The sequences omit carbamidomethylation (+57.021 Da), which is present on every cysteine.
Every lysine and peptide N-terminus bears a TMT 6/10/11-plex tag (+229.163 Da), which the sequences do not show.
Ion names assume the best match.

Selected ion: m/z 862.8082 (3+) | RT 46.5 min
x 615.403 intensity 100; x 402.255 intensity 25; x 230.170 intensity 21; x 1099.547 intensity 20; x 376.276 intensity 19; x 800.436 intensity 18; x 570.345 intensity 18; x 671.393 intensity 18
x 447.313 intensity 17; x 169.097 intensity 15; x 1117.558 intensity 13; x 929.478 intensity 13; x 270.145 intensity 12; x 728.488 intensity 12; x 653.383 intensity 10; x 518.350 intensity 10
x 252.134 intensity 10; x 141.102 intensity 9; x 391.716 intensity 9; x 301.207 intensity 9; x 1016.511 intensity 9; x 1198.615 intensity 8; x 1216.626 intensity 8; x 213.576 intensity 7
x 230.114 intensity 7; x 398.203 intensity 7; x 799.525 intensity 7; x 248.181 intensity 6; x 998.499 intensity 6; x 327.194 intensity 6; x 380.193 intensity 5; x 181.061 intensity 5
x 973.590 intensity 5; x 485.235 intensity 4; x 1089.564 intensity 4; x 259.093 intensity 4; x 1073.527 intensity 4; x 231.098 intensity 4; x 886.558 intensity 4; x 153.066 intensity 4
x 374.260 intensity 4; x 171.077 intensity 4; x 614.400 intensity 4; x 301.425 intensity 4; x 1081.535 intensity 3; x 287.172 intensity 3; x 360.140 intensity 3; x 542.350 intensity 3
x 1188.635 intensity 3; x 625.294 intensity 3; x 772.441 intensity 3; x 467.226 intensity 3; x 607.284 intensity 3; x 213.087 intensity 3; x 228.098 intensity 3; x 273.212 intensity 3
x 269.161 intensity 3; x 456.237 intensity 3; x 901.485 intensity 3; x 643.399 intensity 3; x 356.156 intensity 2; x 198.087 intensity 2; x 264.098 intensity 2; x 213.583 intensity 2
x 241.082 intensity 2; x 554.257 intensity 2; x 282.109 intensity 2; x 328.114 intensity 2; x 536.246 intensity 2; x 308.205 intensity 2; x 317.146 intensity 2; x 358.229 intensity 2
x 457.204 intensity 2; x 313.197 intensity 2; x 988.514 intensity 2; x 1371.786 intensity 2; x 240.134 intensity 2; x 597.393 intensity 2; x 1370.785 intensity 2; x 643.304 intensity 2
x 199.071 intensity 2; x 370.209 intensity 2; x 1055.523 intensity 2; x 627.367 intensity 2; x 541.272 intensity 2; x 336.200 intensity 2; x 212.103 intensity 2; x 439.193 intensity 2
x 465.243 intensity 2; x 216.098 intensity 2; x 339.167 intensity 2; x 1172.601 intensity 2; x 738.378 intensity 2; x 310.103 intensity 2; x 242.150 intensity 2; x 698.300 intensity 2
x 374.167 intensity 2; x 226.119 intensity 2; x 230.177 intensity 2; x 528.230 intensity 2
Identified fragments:
y1 +K: 376.276
y2 +A: 447.313
y3 +A: 518.350
y4 +P: 615.403
y4^2: 308.205
y5 +L: 728.488
y6 +A: 799.525
y7 +S: 886.558
y8 +S: 973.590
y12: 1370.785
b1 +A: 301.207
b2 +T: 402.255
b4 +PA: 570.345
b5 +T: 671.393
b6 +E: 800.436
b7 +E: 929.478
b8 +S: 1016.511
b9 +T: 1117.558
b10 +V: 1216.626
y4-18: 597.393
b5-18: 653.383
b8-18: 998.499
b9-18: 1099.547
b10-18: 1198.615
a1: 273.212
a2: 374.260
a4: 542.350
a5: 643.399
a6: 772.441
a7: 901.485
a8: 988.514
a9: 1089.564
a10: 1188.635
PA-28 internal: 141.102
PA internal: 169.097
QS-18 internal: 198.087
TQ-18 internal: 212.103
TE-18 internal: 213.087
QS internal: 216.098
TQ internal: 230.114
TE internal: 231.098
PAA internal: 240.134
EE-18 internal: 241.082
TPA-18 internal: 252.134
EE internal: 259.093
TPA internal: 270.145
TQS internal: 317.146
TEE internal: 360.140
QSSA internal: 374.167
PATQ internal: 398.203
PATQS internal: 485.235
PATEE internal: 528.230
whole tag: 230.170
y12+i: 1371.786
Interpretation: ATPATEESTVPATQSSALPAAK
Probability: 99%
Share of listed intensity explained: 79%
Backbone bonds with an ion: 17 of 21
Protein: CaM kinase-like vesicle-associated protein (Camkv, Q3UHL1)
Protein positions: 445-466
Species: Mus musculus
Order taken from the database: P3-A4, P11-Q14

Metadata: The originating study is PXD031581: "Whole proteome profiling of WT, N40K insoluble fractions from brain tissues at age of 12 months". The biological material was derived from Mus musculus. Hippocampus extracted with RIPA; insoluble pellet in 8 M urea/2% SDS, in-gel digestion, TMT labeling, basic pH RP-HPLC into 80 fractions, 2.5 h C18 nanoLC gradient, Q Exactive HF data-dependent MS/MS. Sample details: run type: fraction series; material: hippocampus; time: 12 months of age; extract: RIPA-insoluble fraction (8 M urea, 2% SDS); tmt mix: wild type and N40K transgenic; fraction: 35. The proteins underwent trypsin digestion. Instrument = Q Exactive HF; fragmentation = HCD.